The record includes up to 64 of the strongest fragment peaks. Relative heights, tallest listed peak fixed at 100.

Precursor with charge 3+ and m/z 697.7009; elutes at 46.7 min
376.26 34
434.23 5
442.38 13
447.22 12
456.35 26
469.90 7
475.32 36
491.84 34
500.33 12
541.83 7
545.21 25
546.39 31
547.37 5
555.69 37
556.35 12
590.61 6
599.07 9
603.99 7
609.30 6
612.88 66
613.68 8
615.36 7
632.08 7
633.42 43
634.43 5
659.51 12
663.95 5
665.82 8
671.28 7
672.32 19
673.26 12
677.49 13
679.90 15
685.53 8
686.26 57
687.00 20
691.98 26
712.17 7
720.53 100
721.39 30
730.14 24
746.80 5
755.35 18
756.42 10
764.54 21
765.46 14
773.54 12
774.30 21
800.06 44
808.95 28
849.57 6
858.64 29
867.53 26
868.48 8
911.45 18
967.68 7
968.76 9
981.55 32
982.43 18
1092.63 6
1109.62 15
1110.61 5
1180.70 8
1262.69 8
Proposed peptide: [+229.1629]-EADQTHAQNFSSAVK[+229.1629] (very high, 99%)
Elemental formula: C84[13C]8H145N23[15N]2O30 | Precursor mass error: +0.5 ppm | Bonds covered: 11 of 14 | Protein's organism: Homo sapiens
What each peak is:
376.26 34 y1
434.23 5 ?
442.38 13 ?
447.22 12 ?
456.35 26 b6++
469.90 7 ?
475.32 36 y2
491.84 34 ?
500.33 12 ?
541.83 7 ?
545.21 25 b3
546.39 31 y3
547.37 5 y3 iso1
555.69 37 b8++ or y8++
556.35 12 ?
590.61 6 ?
599.07 9 ?
603.99 7 ?
609.30 6 ?
612.88 66 b9++
613.68 8 ?
615.36 7 y4-H2O
632.08 7 ?
633.42 43 y4
634.43 5 y4 iso1
659.51 12 y10++
663.95 5 ?
665.82 8 ?
671.28 7 ?
672.32 19 ?
673.26 12 ?
677.49 13 b10-H2O++
679.90 15 ?
685.53 8 ?
686.26 57 b10++
687.00 20 ?
691.98 26 p-H2O+++
712.17 7 ?
720.53 100 y5
721.39 30 y5 iso1
730.14 24 b11++
746.80 5 ?
755.35 18 ?
756.42 10 ?
764.54 21 b12-H2O++
765.46 14 ?
773.54 12 b12++
774.30 21 b5 or y12++
800.06 44 b13-H2O++
808.95 28 b13++
849.57 6 ?
858.64 29 b14++
867.53 26 y6
868.48 8 y6 iso1
911.45 18 b6
967.68 7 ?
968.76 9 ?
981.55 32 y7
982.43 18 ?
1092.63 6 ?
1109.62 15 y8
1110.61 5 ?
1180.70 8 y9
1262.69 8 ?

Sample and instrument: The sample originates from Homo sapiens. Conditions of this sample: strain: SH-SY5Y; material: cell lysate; extract: streptavidin enrichment of probe-labelled proteins. Peptides were generated by digestion with trypsin. Fragment spectra were generated by CID and measured on Orbitrap Fusion Lumos. Low-resolution MS/MS; allow 0.5 m/z on fragment masses.